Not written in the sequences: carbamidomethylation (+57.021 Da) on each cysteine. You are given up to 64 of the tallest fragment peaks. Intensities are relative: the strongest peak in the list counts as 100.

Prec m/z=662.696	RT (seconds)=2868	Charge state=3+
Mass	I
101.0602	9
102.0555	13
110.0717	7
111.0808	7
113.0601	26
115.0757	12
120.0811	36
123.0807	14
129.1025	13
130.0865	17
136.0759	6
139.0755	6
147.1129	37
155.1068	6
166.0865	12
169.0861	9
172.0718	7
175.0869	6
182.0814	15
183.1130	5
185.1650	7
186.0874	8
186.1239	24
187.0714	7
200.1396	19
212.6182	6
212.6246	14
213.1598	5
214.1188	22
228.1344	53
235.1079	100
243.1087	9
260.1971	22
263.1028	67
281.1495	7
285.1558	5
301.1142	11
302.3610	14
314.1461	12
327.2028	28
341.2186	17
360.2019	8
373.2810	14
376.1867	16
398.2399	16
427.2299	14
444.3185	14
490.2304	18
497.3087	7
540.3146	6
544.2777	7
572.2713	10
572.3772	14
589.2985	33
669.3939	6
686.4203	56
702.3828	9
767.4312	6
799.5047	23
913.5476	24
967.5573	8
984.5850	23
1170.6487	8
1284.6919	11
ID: DFINVINGEANLNQALIK
Chance of being right: 99%
PTMs: none | Molecular formula: C88H144N24O28 | Cleavages seen: 15 of 17 | Source protein: Septum site-determining protein MinD (minD, A0A2S6EY78) | Position in protein: 59-76 | Organism: Legionella pneumophila | Termini: one end was not made by the enzyme | Residues whose order the peaks leave open: D1-F2, G8-E9
Fragment ions: 147.1129 = y1+, 260.1971 = y2+, 373.2810 = y3+, 444.3185 = y4+, 572.3772 = y5+, 686.4203 = y6+, 799.5047 = y7+, 913.5476 = y8+, 984.5850 = y9+, 1170.6487 = y11+, 1284.6919 = y12+, 263.1028 = b2+, 376.1867 = b3+, 490.2304 = b4+, 589.2985 = b5+, 702.3828 = b6+, 129.1025 = y1-H2O+, 130.0865 = y1-NH3+, 669.3939 = y6-NH3+, 967.5573 = y9-NH3+, 572.2713 = b5-NH3+, 235.1079 = a2+, 172.0718 = int. NG, 185.1650 = int. VI-CO, 186.0874 = int. AN, 186.1239 = int. NV-CO, 187.0714 = int. GE, 200.1396 = int. IN-CO, 213.1598 = int. VI, 214.1188 = int. NV, 228.1344 = int. IN, 243.1087 = int. NQ, 285.1558 = int. ING, 301.1142 = int. NGE, 314.1461 = int. NQA, 327.2028 = int. INV, 427.2299 = int. LNQA, 102.0555 = Imm-E, 120.0811 = Imm-F

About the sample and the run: The sample analysed here came from Legionella pneumophila. Digestion enzyme: trypsin. For these measurements the instrument was Q Exactive and fragmentation was done by HCD.